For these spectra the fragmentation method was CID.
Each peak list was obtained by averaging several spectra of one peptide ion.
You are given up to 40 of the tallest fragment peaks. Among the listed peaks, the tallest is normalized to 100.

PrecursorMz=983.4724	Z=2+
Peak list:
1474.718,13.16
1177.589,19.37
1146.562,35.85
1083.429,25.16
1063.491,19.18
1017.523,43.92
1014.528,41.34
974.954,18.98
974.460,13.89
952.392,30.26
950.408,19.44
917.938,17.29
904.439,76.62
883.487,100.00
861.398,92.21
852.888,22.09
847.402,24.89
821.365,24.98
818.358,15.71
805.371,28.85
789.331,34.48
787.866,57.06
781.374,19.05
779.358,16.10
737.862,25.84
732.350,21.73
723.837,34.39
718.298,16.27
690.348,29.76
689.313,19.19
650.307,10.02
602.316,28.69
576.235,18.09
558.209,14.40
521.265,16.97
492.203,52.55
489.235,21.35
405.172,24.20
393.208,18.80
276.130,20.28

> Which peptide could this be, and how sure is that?
- FQESPEAYMPAIIAQDR (high, 99%)

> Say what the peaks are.
m/z 489.235: y4
m/z 602.316: y5
m/z 883.487: y8
m/z 1014.528: y9
m/z 1177.589: y10
m/z 1474.718: y13
m/z 737.862: y13(2+)
m/z 781.374: y14(2+)
m/z 276.130: b2
m/z 405.172: b3
m/z 492.203: b4
m/z 718.298: b6
m/z 789.331: b7
m/z 952.392: b8
m/z 1083.429: b9
m/z 974.460: p-H2O(2+)
m/z 974.954: p-NH3(2+)

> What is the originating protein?
Chorismate mutase 1, chloroplastic (CM1, B4FNK8), residues 220 to 236.

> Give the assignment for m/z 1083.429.
The ion b9 accounts for m/z 1083.429: the first 9 residues (FQESPEAYM), charge 1+.

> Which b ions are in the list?
b2, b3, b4, b6, b7, b8 and b9.